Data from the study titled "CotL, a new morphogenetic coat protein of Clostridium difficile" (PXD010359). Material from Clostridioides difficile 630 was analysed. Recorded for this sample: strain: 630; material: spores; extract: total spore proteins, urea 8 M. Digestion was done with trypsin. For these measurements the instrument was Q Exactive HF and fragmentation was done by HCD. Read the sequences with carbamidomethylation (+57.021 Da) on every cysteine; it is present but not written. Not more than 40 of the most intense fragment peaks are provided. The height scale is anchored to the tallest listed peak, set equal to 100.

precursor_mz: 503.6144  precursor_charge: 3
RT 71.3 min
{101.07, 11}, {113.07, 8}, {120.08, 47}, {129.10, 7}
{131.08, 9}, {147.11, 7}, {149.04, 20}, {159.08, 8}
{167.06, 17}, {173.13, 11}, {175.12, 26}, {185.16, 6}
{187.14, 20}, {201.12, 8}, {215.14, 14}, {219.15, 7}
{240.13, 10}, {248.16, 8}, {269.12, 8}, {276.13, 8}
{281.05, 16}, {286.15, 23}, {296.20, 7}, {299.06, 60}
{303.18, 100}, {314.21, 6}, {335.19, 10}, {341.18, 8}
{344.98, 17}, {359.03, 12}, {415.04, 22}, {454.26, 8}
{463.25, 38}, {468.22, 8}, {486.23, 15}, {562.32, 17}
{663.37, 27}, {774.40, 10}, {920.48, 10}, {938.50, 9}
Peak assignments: 147.11 -> y(1), 248.16 -> y(2), 335.19 -> y(3), 463.25 -> y(5), 562.32 -> y(6), 663.37 -> y(7), 938.50 -> y(9), 159.08 -> b(2), 129.10 -> y(1)-H2O, 774.40 -> y(8)-NH3, 920.48 -> y(9)-H2O, 240.13 -> b(3)-H2O, 341.18 -> b(4)-H2O, 454.26 -> b(5)-H2O, 131.08 -> a(2), 296.20 -> internal VTI-H2O, 314.21 -> internal VTI, 101.07 -> immonium Q, 120.08 -> immonium F
Proposed peptide: GTVTIVFQTVGASTK
Assignment confidence: firm, 99%
Mods: none; Mass error: -2.1 ppm; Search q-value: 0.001; Protein match: Ferredoxin--NADP(+) reductase subunit alpha (CD630_15360, Q18C55); Residues: 58-72; Species: Clostridioides difficile; Residues whose order the peaks leave open: G1-T2, V3-V6, F7-Q8, G11-A12